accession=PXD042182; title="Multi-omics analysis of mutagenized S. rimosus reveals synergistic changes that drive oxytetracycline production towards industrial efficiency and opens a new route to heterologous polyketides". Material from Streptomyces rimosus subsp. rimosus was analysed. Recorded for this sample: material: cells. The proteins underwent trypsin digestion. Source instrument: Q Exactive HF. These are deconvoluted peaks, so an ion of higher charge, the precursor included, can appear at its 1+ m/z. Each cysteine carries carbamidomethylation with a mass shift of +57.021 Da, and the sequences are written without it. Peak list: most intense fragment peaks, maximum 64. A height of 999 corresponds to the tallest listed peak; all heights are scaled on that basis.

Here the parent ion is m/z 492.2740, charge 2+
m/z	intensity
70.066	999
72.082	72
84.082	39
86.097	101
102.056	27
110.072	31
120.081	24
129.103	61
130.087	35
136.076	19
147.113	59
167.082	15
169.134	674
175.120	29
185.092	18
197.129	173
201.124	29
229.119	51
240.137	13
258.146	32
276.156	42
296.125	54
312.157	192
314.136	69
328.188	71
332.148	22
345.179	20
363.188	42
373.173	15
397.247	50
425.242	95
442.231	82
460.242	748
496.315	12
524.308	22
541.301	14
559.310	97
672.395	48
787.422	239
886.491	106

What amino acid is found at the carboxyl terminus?
K, lysine.

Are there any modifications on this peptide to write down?
No.

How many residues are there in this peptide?
9 residues in total.

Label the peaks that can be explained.
y(1) +K	147.113
y(2) +E	276.156
y(3) +S	363.188
y(4) +P	460.242
y(5) +V	559.310
y(6) +I	672.395
y(7) +D	787.422
y(8) +V	886.491
b(2) +PV	197.129
b(3) +D	312.157
b(4) +I	425.242
b(5) +V	524.308
y(1)-H2O	129.103
y(1)-NH3	130.087
y(2)-H2O	258.146
y(3)-H2O	345.179
y(4)-H2O	442.231
y(5)-H2O	541.301
y(6)-NH3 2+	328.188
a(2)	169.134
a(4)	397.247
a(5)	496.315
int. PS-H2O	167.082
int. PS	185.092
int. DI-CO	201.124
int. DI	229.119
int. PSE-H2O	296.125
int. PSE	314.136
imm(P)	70.066
imm(V)	72.082
imm(K-NH3)	84.082
imm(L/I)	86.097
imm(E)	102.056

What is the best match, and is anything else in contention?
PVDIVPSEK
Confidence in the match: very high, 99%

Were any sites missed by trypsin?
None were missed.

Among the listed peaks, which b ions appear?
b2, b3, b4 and b5.

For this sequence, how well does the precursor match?
That is an error of -0.1 ppm, since the calculated m/z is 492.2740.

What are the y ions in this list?
y1, y2, y3, y4, y5, y6, y7 and y8.